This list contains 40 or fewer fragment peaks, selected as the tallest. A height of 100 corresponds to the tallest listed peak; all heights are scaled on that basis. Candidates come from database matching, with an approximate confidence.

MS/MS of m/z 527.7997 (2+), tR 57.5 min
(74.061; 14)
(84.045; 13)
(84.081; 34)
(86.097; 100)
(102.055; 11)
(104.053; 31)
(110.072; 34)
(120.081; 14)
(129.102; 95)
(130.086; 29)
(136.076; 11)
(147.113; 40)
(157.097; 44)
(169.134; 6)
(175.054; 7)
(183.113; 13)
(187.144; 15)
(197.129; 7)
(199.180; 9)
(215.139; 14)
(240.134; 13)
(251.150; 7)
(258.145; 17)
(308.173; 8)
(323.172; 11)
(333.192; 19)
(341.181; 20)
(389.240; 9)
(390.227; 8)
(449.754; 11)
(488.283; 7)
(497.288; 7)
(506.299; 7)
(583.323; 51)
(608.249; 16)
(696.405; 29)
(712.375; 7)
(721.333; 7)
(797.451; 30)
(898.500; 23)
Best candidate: [Carbamyl]-LTTLGHLEK
Estimated probability: 0.99
Also possible: none close
Mods: carbamylation on the N-terminus
Elemental formula: C46H79N13O15
Calculated monoisotopic mass: 1053.5819 Da
Mass error: +2.8 ppm
Intensity explained: 80%
Precursor neutral mass: 1053.585 Da
Residues whose order the peaks leave open: G5-H6
Fragment ions:
Imm-L/I 86.10
a1 129.10
y5 583.32
b1 157.10
y1 147.11
Imm-H 110.07
Imm-K-NH3 84.08
y7 797.45
y6 696.41
y1-NH3 130.09
y8 898.50
b3-H2O 341.18
b2 258.15
int. TL-CO 187.14
Imm-T 74.06
int. TL 215.14
b2-H2O 240.13
Imm-E-H2O 84.05
Imm-E 102.06
y8^2 449.75
y3 389.24
b7^2 390.23
int. LGH 308.17
int. HL 251.15
int. TL-H2O 197.13

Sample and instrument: This one is from Homo sapiens. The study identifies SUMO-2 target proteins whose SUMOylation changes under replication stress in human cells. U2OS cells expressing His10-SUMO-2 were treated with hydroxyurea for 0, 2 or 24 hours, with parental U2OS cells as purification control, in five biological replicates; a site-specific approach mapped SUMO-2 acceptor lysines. Experimental condition: strain: U2OS; treatment: hydroxyurea; time: 24 h; extract: His10-SUMO-2 conjugate purification (denaturing). Peptides were produced with trypsin as the protease. Fragmentation: HCD.